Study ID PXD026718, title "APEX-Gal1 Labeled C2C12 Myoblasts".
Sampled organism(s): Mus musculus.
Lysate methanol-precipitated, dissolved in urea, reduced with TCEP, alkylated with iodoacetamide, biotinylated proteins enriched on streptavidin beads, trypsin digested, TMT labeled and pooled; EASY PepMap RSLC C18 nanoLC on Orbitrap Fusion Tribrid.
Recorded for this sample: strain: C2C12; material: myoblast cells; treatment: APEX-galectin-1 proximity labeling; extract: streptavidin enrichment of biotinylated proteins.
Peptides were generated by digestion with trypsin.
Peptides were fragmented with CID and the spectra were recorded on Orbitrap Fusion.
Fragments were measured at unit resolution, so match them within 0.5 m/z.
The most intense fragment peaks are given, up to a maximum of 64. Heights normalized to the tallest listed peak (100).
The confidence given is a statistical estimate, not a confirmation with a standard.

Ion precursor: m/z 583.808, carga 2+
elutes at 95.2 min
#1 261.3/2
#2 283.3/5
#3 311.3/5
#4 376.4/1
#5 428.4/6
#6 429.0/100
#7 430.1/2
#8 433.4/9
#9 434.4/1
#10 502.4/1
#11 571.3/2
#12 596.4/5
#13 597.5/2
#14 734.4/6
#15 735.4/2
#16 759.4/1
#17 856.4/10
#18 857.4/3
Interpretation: YFPYYGK[TMT6plex], 0.99
Modified residues: a TMT 6/10/11-plex tag on K7; Chemical formula: C57[13C]4H80N9[15N]O13; Monoisotopic mass: 1165.6011 Da; Share of listed intensity explained: 93%; Bond coverage: 4 of 6; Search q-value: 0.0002; Measured neutral mass: 1165.601 Da; Stretches of unproven order: Y1-F2, P3-Y4
Fragment annotation: 283.3 [a2], 311.3 [b2], 376.4 [y1], 429.0 [y5^2], 433.4 [y2], 434.4 [y2 isotope], 571.3 [b4], 596.4 [y3], 597.5 [y3 isotope], 734.4 [b5], 735.4 [b5 isotope], 856.4 [y5], 857.4 [y5 isotope]